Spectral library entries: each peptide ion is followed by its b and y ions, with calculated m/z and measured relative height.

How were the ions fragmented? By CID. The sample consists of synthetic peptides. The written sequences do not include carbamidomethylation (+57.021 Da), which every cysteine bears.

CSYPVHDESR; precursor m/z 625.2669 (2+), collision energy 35
248.070 [50][b2] 262.151 [150][y2]
322.143 [30][y5^2] 391.194 [80][y3]
411.133 [210][b3] 420.204 [120][y7^2]
501.736 [270][y8^2] 506.221 [120][y4]
508.186 [10][b4] 545.252 [30][y9^2]
607.254 [150][b5] 643.279 [220][y5]
742.348 [70][y6] 744.313 [60][b6]
839.401 [1000][y7] 859.340 [70][b7]
988.383 [190][b8] 1002.464 [100][y8]
1075.415 [10][b9]

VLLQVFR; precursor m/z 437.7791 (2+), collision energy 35
175.119 [20][y1] 213.160 [360][b2]
322.187 [110][y2] 326.244 [100][b3]
331.703 [230][y5^2] 388.245 [40][y6^2]
421.256 [130][y3] 454.302 [40][b4]
549.314 [270][y4] 553.371 [60][b5]
662.398 [1000][y5] 700.439 [30][b6]
775.482 [50][y6]

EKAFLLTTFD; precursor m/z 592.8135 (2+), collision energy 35
258.145 [23][b2] 281.113 [295][y2]
382.161 [136][y3] 476.250 [114][b4]
483.209 [1000][y4] 526.295 [409][b9^2]
528.292 [23][y9^2] 702.419 [568][b6]
709.377 [136][y6] 803.466 [114][b7]
856.445 [45][y7] 904.514 [114][b8]
927.482 [68][y8] 1051.582 [23][b9]

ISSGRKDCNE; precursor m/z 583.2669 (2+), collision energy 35
201.123 [63][b2] 262.103 [42][y2]
372.704 [32][b7^2] 411.182 [21][y6^2]
422.134 [189][y3] 439.693 [53][y7^2]
452.719 [116][b8^2] 483.209 [432][y8^2]
501.278 [253][b5] 509.740 [432][b9^2]
526.725 [1000][y9^2] 537.161 [21][y4]
629.373 [126][b6] 665.256 [53][y5]
744.400 [337][b7] 878.378 [42][y7]
904.431 [42][b8] 965.411 [147][y8]
1018.473 [42][b9] 1052.443 [42][y9]

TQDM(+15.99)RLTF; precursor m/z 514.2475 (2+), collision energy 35
166.086 [120][y1] 230.114 [200][b2]
267.134 [180][y2] 324.642 [20][b5^2]
345.140 [50][b3] 380.218 [10][y3]
381.184 [60][b6^2] 399.694 [60][y6^2]
431.708 [1000][b7^2] 463.724 [70][y7^2]
492.176 [130][b4] 536.319 [40][y4]
648.277 [50][b5] 683.354 [90][y5]
761.361 [290][b6] 798.381 [610][y6]
862.409 [200][b7]